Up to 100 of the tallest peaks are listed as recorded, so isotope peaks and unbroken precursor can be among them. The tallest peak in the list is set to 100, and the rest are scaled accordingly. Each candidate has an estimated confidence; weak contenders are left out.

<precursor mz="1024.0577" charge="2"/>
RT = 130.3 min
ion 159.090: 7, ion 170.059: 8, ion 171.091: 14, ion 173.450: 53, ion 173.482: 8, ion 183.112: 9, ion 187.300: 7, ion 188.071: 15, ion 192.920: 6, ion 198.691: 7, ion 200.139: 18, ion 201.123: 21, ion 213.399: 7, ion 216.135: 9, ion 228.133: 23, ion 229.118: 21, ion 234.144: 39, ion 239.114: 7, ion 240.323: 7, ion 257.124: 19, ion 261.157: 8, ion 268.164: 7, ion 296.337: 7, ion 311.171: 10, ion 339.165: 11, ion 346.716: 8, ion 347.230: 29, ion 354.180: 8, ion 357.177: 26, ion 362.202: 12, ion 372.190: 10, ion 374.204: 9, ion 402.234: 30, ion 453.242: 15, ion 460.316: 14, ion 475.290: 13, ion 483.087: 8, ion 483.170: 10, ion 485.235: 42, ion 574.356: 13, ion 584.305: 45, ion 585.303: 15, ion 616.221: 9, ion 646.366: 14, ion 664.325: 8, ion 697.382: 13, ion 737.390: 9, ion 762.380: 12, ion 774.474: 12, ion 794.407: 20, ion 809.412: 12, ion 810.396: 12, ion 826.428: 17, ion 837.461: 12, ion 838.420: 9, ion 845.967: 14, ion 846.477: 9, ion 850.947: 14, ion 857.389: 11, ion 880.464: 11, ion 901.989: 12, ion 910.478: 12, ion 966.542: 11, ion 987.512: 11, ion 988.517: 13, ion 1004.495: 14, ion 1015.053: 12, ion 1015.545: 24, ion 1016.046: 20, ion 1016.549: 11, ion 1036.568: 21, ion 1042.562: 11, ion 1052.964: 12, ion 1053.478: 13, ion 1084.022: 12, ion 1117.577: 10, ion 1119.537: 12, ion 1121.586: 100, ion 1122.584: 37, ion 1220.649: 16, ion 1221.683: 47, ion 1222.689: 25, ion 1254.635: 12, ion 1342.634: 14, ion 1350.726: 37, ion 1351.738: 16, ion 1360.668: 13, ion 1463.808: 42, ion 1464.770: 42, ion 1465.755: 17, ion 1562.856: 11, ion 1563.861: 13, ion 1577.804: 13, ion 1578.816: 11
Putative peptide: DLQQVLEGKDFSINIISK (near certain)
Modified residues: none
Molecular formula: C91H151N23O30
Theoretical neutral mass: 2046.0997 Da
Mass error: +0.6 ppm
Intensity explained: 49%
Protein: Glucose-6-phosphate isomerase (pgi, C0CUR2)
Location: 142-159
Precursor neutral mass: 2046.101 Da
Peak annotations:
int. QV-CO 200.139
a2 201.123
y2-H2O 216.135
int. QV 228.133
b2 229.118
y2 234.144
int. QQ 257.124
b3-H2O 339.165
y3 347.230
b3 357.177
y4 460.316
b4 485.235
y5 574.356
b5 584.305
b5 13C 585.303
b6 697.382
b13^2+ 737.390
y7 774.474
b14^2+ 794.407
b7-NH3 809.412
b7 826.428
y15-NH3^2+ 837.461
y15^2+ 845.967
b15^2+ 850.947
y17^2+ 966.542
p-H2O^2+ 1015.053
p-NH3^2+ 1015.545
p-NH3^2+ 13C 1016.046
p-NH3^2+ 13C2 1016.549
y9 1036.568
y11 1221.683
y11 13C 1222.689
y12 1350.726
y12 13C 1351.738
b12 1360.668
y13 1463.808
y14 1562.856
y14 13C 1563.861

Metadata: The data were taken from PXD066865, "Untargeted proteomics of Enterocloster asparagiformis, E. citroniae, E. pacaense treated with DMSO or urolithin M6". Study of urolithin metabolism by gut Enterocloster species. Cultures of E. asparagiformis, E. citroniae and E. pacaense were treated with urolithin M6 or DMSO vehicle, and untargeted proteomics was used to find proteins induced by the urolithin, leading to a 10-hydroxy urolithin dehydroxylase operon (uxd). Experimental condition: material: cell lysate; treatment: vehicle (DMSO); time: 4 h. The enzyme used for digestion was trypsin. Note that the instrument was Orbitrap Fusion.